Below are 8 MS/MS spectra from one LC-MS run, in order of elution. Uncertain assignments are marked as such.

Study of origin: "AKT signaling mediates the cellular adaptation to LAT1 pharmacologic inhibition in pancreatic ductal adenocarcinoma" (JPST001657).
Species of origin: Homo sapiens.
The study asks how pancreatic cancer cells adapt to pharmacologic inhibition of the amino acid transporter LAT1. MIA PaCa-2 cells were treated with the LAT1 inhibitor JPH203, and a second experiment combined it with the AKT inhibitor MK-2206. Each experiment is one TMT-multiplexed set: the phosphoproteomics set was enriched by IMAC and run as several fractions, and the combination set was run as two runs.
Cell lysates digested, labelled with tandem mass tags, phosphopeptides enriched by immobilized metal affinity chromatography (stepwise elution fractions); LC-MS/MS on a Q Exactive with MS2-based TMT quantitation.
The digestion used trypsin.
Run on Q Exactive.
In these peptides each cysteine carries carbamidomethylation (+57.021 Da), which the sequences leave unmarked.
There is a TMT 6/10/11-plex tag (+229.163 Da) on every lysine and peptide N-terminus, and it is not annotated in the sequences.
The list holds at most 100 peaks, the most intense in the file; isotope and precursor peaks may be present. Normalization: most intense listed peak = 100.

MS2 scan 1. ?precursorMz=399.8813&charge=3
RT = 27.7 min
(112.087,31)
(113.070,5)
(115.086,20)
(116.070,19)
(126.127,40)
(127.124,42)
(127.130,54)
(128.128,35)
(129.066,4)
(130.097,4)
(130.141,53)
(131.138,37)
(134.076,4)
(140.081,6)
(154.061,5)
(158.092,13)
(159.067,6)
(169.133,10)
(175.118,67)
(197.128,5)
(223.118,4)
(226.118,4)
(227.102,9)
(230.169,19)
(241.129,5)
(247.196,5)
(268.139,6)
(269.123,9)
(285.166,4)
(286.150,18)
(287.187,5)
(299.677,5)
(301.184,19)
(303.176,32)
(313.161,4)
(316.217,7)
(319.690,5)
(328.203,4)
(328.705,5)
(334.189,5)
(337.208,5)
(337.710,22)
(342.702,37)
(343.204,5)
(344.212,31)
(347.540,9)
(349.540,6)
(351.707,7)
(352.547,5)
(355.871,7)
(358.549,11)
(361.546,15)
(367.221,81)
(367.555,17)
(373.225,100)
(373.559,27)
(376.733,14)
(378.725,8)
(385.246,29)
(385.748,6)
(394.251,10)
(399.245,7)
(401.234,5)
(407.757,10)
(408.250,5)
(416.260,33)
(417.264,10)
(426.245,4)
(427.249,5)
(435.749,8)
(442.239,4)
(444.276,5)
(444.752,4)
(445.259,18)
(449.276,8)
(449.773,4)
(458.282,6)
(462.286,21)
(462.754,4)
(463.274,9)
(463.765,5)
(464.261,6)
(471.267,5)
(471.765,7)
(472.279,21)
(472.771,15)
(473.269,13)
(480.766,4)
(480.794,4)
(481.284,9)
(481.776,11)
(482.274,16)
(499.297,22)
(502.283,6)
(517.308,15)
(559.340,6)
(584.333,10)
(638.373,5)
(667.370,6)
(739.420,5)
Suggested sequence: NTRT[+79.9663]IQR (high)
Calculated mass: 1196.6230 Da
Intensity explained: 53%
Labelled peaks:
175.118 → y1
303.176 → y2
416.260 → y3
344.212 → b1
445.259 → b2
301.184 → b3++
158.092 → y1-NH3
285.166 → y2-H2O
286.150 → y2-NH3
499.297 → y4-H3PO4
328.203 → y5-H3PO4++
378.725 → y6-H3PO4++
427.249 → b2-H2O
584.333 → b3-NH3
342.702 → b4-H3PO4++
463.274 → b6-H3PO4++
316.217 → a1
367.221 → prec-H3PO4+++
112.087 → imm(R-NH3)
230.169 → tag ion
126.127 → tag reporter
127.124 → tag reporter
127.130 → tag reporter
128.128 → tag reporter
130.141 → tag reporter
131.138 → tag reporter
343.204 → b4-H3PO4++ 13C
367.555 → prec-H3PO4+++ 13C
417.264 → y3 13C

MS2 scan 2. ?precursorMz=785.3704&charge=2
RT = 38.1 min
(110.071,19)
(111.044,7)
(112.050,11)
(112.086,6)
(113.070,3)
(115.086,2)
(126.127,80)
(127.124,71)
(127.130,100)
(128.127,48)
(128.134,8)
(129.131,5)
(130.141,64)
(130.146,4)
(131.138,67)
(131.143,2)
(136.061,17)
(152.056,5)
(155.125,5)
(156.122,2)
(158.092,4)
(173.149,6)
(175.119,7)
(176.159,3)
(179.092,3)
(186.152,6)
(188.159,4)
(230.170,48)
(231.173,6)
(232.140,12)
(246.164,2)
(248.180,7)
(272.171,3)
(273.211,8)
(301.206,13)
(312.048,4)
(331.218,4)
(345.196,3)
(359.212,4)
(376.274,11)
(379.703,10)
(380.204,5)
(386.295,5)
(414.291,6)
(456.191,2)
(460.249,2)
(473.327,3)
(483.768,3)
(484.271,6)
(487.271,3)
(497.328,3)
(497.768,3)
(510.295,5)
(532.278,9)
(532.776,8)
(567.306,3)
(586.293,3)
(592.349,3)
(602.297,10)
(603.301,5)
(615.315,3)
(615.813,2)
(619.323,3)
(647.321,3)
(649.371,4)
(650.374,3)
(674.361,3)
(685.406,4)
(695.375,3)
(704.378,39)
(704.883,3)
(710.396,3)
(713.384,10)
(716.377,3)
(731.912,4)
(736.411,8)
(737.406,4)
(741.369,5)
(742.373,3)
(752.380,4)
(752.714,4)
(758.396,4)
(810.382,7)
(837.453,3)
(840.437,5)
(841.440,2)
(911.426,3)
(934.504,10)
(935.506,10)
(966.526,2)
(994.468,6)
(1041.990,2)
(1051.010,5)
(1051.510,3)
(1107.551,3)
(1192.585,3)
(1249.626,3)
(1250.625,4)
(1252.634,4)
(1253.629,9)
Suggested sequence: ALM[+15.9949]TS[+79.9663]HGSVEGR (low) or ALM[+15.9949]TSHGS[+79.9663]VEGR (very low) or ALM[+15.9949]T[+79.9663]SHGSVEGR (very low)
Labelled peaks, taking the likeliest candidate:
175.119 → y1
232.140 → y2
460.249 → y4
741.369 → y7
301.206 → b1
414.291 → b2
158.092 → y1-NH3
586.293 → y6-H2O
810.382 → y8-H3PO4
911.426 → y9-H3PO4
497.328 → b3-CH4SO
273.211 → a1
386.295 → a2
110.071 → imm(H)
112.086 → imm(R-NH3)
230.170 → tag ion
126.127 → tag reporter
127.124 → tag reporter
127.130 → tag reporter
128.127 → tag reporter
128.134 → tag reporter
129.131 → tag reporter
130.141 → tag reporter
130.146 → tag reporter
131.138 → tag reporter
131.143 → tag reporter
231.173 → tag ion 13C
742.373 → y7 13C

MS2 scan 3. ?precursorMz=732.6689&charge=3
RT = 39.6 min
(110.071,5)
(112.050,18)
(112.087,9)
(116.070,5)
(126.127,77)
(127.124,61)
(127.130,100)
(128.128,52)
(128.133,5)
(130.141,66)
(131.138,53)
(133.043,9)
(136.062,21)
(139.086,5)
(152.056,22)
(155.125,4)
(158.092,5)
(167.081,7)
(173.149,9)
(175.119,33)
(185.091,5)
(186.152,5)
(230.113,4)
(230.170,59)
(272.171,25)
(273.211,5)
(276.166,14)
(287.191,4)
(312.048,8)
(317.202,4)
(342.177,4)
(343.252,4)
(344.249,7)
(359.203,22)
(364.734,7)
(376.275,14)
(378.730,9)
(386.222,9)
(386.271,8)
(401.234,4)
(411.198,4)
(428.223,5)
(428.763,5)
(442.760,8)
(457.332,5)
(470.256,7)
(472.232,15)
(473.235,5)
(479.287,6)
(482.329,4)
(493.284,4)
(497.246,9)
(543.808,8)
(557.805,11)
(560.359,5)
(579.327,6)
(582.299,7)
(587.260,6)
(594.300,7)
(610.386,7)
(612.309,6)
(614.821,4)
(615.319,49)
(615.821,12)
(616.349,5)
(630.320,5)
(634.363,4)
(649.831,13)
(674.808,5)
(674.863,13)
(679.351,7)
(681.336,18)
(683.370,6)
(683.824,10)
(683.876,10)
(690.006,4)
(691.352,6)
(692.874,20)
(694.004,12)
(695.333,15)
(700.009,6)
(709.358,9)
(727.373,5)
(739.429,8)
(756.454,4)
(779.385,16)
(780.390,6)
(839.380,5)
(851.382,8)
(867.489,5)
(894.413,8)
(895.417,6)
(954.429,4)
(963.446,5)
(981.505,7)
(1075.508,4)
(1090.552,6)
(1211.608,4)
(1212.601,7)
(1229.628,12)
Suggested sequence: IRQEQTEDCPPSS[+79.9663]PSR (high)
Calculated mass: 2194.9881 Da
Intensity explained: 58%
Labelled peaks:
175.119 → y1
359.203 → y3
343.252 → b1
756.454 → b4
378.730 → b4++
442.760 → b5++
493.284 → b6++
557.805 → b7++
1229.628 → b8
615.319 → b8++
695.333 → b9++
158.092 → y1-NH3
342.177 → y3-NH3
428.223 → y4-H3PO4
612.309 → y6-H3PO4
709.358 → y7-H3PO4
482.329 → b2-NH3
610.386 → b3-NH3
739.429 → b4-NH3
867.489 → b5-NH3
1211.608 → b8-H2O
1212.601 → b8-NH3
700.009 → prec-H3PO4+++
112.087 → imm(R-NH3)
133.043 → imm(C(cam))
230.170 → tag ion
126.127 → tag reporter
127.124 → tag reporter
127.130 → tag reporter
128.128 → tag reporter
128.133 → tag reporter
130.141 → tag reporter
131.138 → tag reporter
615.821 → b8++ 13C

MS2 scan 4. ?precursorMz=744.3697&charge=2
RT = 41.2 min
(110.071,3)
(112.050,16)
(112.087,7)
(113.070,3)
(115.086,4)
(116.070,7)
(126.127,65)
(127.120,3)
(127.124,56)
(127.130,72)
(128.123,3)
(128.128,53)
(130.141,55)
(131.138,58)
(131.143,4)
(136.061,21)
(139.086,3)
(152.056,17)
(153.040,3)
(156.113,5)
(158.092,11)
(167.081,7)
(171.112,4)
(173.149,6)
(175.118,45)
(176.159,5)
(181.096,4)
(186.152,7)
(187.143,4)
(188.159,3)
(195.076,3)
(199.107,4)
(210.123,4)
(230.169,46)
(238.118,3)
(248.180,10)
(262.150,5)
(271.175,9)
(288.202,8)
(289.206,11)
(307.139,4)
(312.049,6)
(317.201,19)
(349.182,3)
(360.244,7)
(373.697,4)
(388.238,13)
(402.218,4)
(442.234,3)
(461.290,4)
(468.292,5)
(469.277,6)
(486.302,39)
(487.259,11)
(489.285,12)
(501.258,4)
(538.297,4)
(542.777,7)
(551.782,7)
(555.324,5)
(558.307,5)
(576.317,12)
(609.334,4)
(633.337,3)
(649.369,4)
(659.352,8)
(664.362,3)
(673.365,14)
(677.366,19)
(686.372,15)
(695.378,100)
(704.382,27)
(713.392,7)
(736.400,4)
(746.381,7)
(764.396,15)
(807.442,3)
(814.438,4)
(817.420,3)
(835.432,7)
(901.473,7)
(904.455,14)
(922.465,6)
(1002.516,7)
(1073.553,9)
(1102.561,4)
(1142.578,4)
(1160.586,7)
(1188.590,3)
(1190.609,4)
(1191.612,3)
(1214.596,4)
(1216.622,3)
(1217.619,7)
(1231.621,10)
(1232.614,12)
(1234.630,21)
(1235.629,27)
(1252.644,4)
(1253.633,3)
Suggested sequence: SATSTSAS[+79.9663]PTLR (high)
Calculated mass: 1486.7231 Da
Intensity explained: 70%
Labelled peaks:
175.118 → y1
288.202 → y2
486.302 → y4
317.201 → b1
388.238 → b2
489.285 → b3
576.317 → b4
677.366 → b5
764.396 → b6
835.432 → b7
158.092 → y1-NH3
271.175 → y2-NH3
468.292 → y4-H2O
469.277 → y4-NH3
555.324 → y5-H3PO4
713.392 → y7-H3PO4
814.438 → y8-H3PO4
901.473 → y9-H3PO4
1002.516 → y10-H3PO4
1073.553 → y11-H3PO4
558.307 → b4-H2O
659.352 → b5-H2O
746.381 → b6-H2O
817.420 → b7-H2O
904.455 → b8-H3PO4
1102.561 → b10-H3PO4
289.206 → a1
360.244 → a2
461.290 → a3
649.369 → a5
736.400 → a6
807.442 → a7
695.378 → prec-H3PO4++
171.112 → internal-PT-CO
181.096 → internal-PT-H2O
199.107 → internal-PT
112.087 → imm(R-NH3)
230.169 → tag ion
126.127 → tag reporter
127.120 → tag reporter
127.124 → tag reporter
127.130 → tag reporter
128.123 → tag reporter
128.128 → tag reporter
130.141 → tag reporter
131.138 → tag reporter
131.143 → tag reporter

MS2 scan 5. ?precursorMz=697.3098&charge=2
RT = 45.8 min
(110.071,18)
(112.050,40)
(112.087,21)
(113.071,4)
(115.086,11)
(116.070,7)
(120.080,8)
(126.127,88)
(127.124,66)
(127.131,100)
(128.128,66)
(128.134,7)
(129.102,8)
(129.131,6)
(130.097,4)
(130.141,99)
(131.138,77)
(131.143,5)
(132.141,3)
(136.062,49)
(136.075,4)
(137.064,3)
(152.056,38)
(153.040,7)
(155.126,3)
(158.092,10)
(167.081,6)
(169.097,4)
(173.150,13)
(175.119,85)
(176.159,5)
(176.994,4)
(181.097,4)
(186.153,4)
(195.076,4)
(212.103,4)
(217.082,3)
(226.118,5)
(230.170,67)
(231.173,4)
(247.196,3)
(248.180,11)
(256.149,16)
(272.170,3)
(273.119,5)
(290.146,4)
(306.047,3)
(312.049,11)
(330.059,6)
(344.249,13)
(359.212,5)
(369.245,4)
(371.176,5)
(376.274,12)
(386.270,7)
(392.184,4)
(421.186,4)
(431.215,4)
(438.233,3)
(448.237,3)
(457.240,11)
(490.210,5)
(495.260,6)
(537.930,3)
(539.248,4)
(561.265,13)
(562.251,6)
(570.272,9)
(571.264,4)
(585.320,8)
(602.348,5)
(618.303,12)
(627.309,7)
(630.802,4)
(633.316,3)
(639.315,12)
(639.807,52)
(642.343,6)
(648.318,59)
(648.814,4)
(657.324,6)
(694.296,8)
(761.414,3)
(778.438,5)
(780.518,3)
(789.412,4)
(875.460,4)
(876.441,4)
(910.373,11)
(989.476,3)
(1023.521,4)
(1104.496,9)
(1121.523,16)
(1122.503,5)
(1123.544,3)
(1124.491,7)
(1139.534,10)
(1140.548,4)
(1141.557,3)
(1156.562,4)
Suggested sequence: RSEGFS[+79.9663]MDR (high)
Calculated mass: 1392.6060 Da
Intensity explained: 61%
Labelled peaks:
175.119 → y1
290.146 → y2
421.186 → y3
386.270 → b1
602.348 → b3
158.092 → y1-NH3
273.119 → y2-NH3
490.210 → y4-H3PO4
694.296 → y6-H3PO4
910.373 → y8-H3PO4
585.320 → b3-NH3
642.343 → b4-NH3
789.412 → b5-NH3
875.460 → b6-H3PO4
438.233 → b6-H3PO4++
1121.523 → b8-H3PO4
561.265 → b8-H3PO4++
648.318 → prec-H3PO4++
112.087 → imm(R-NH3)
120.080 → imm(F)
230.170 → tag ion
126.127 → tag reporter
127.124 → tag reporter
127.131 → tag reporter
128.128 → tag reporter
128.134 → tag reporter
129.131 → tag reporter
130.141 → tag reporter
131.138 → tag reporter
131.143 → tag reporter
132.141 → tag reporter 13C
231.173 → tag ion 13C
648.814 → prec-H3PO4++ 13C

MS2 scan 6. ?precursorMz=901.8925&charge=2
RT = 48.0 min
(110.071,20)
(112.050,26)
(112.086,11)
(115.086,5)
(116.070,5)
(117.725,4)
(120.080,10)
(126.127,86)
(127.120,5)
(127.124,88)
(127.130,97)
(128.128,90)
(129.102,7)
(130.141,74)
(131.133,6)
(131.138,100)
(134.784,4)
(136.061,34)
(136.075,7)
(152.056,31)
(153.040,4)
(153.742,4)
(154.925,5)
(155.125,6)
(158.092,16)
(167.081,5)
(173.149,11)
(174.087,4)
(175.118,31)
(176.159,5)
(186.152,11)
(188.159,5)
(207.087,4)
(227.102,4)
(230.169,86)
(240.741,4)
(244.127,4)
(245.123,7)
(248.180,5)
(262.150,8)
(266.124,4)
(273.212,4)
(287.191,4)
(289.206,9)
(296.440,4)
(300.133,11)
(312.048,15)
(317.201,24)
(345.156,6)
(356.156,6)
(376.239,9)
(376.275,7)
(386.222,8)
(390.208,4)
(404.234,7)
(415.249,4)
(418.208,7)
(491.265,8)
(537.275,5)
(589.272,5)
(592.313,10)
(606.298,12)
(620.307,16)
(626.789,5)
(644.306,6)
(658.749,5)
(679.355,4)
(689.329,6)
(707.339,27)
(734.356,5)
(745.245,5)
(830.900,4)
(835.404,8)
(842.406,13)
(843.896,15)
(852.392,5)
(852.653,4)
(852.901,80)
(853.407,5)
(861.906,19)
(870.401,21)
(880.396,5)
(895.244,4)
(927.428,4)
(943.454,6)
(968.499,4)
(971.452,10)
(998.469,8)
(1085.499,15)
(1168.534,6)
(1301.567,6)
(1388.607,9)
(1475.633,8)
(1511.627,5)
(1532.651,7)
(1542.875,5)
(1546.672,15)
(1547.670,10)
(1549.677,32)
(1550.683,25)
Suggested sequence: SSSESYTQS[+79.9663]FQSR (high)
Calculated mass: 1801.7723 Da
Intensity explained: 69%
Labelled peaks:
175.118 → y1
262.150 → y2
390.208 → y3
537.275 → y4
317.201 → b1
404.234 → b2
491.265 → b3
620.307 → b4
707.339 → b5
870.401 → b6
971.452 → b7
158.092 → y1-NH3
245.123 → y2-NH3
606.298 → y5-H3PO4
734.356 → y6-H3PO4
835.404 → y7-H3PO4
418.208 → y7-H3PO4++
998.469 → y8-H3PO4
1085.499 → y9-H3PO4
1301.567 → y11-H3PO4
1388.607 → y12-H3PO4
386.222 → b2-H2O
689.329 → b5-H2O
852.392 → b6-H2O
1168.534 → b9-H3PO4
289.206 → a1
376.239 → a2
592.313 → a4
842.406 → a6
943.454 → a7
852.901 → prec-H3PO4++
112.086 → imm(R-NH3)
120.080 → imm(F)
136.075 → imm(Y)
230.169 → tag ion
126.127 → tag reporter
127.120 → tag reporter
127.124 → tag reporter
127.130 → tag reporter
128.128 → tag reporter
130.141 → tag reporter
131.133 → tag reporter
131.138 → tag reporter
853.407 → prec-H3PO4++ 13C

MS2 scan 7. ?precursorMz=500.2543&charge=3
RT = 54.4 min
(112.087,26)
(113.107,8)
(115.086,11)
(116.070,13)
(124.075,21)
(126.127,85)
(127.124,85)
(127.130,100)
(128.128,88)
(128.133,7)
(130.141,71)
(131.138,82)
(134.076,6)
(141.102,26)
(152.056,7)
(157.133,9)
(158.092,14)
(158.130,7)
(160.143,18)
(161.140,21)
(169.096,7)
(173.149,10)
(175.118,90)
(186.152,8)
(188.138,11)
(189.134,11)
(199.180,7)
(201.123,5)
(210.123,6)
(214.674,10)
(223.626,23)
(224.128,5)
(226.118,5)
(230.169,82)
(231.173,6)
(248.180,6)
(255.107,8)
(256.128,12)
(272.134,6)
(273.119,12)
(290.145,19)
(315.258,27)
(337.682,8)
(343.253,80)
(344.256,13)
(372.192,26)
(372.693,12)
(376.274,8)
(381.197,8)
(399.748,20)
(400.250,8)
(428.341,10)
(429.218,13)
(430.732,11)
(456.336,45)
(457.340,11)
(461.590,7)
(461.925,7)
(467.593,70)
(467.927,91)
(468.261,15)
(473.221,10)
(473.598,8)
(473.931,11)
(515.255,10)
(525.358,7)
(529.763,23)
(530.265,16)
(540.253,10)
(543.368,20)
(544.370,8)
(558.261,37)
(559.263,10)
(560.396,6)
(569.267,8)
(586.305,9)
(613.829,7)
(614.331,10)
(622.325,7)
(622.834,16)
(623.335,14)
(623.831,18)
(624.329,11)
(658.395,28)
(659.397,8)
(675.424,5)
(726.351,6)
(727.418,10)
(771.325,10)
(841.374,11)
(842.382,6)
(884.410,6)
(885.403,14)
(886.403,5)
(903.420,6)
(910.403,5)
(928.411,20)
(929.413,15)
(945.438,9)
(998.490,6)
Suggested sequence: LISDS[+79.9663]VERDR (high)
Calculated mass: 1497.7391 Da
Intensity explained: 72%
Labelled peaks:
175.118 → y1
290.145 → y2
223.626 → y3++
337.682 → y5++
343.253 → b1
456.336 → b2
543.368 → b3
658.395 → b4
158.092 → y1-NH3
272.134 → y2-H2O
273.119 → y2-NH3
429.218 → y3-NH3
558.261 → y4-NH3
372.192 → y6-H3PO4++
945.438 → y8-H3PO4
473.221 → y8-H3PO4++
529.763 → y9-H3PO4++
525.358 → b3-H2O
727.418 → b5-H3PO4
613.829 → b9-H3PO4++
315.258 → a1
428.341 → a2
467.593 → prec-H3PO4+++
201.123 → internal-IS
112.087 → imm(R-NH3)
230.169 → tag ion
126.127 → tag reporter
127.124 → tag reporter
127.130 → tag reporter
128.128 → tag reporter
128.133 → tag reporter
130.141 → tag reporter
131.138 → tag reporter
224.128 → y3++ 13C
231.173 → tag ion 13C
344.256 → b1 13C
372.693 → y6-H3PO4++ 13C
457.340 → b2 13C
467.927 → prec-H3PO4+++ 13C
468.261 → prec-H3PO4+++ 13C2
530.265 → y9-H3PO4++ 13C
544.370 → b3 13C
559.263 → y4-NH3 13C
614.331 → b9-H3PO4++ 13C
659.397 → b4 13C

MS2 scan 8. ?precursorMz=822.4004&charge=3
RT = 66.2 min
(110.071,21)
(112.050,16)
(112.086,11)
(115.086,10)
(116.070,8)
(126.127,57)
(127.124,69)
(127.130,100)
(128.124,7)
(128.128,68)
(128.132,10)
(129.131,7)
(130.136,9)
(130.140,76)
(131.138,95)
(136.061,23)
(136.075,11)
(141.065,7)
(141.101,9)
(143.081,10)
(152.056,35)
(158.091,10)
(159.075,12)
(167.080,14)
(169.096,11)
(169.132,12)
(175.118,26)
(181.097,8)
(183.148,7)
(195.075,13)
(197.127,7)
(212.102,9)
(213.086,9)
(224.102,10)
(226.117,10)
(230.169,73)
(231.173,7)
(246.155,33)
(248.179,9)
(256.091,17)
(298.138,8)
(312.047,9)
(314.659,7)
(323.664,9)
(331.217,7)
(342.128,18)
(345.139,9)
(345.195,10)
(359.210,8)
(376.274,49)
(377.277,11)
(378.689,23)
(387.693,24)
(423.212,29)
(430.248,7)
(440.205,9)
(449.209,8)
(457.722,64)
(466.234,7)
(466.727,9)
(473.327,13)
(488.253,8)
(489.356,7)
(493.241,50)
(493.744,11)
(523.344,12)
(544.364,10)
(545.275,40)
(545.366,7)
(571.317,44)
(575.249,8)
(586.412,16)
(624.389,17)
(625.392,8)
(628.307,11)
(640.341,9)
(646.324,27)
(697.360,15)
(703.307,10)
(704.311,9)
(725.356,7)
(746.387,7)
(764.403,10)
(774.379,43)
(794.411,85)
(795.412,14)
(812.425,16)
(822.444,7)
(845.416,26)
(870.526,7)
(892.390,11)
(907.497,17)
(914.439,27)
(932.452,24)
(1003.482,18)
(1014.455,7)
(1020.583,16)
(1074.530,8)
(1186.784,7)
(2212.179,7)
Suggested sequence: EADTQASAADSALLPGS[+79.9663]PVEAR (high)
Calculated mass: 2464.1686 Da
Intensity explained: 57%
Labelled peaks:
175.118 → y1
246.155 → y2
571.317 → y5
892.390 → y8
359.210 → b1
430.248 → b2
545.275 → b3
646.324 → b4
774.379 → b5
845.416 → b6
932.452 → b7
1003.482 → b8
1074.530 → b9
158.091 → y1-NH3
640.341 → y6-H3PO4
697.360 → y7-H3PO4
794.411 → y8-H3PO4
907.497 → y9-H3PO4
1020.583 → y10-H3PO4
628.307 → b4-H2O
914.439 → b7-H2O
331.217 → a1
746.387 → a5
345.139 → internal-DTQ
112.086 → imm(R-NH3)
230.169 → tag ion
126.127 → tag reporter
127.124 → tag reporter
127.130 → tag reporter
128.124 → tag reporter
128.128 → tag reporter
128.132 → tag reporter
129.131 → tag reporter
130.136 → tag reporter
130.140 → tag reporter
131.138 → tag reporter
231.173 → tag ion 13C
795.412 → y8-H3PO4 13C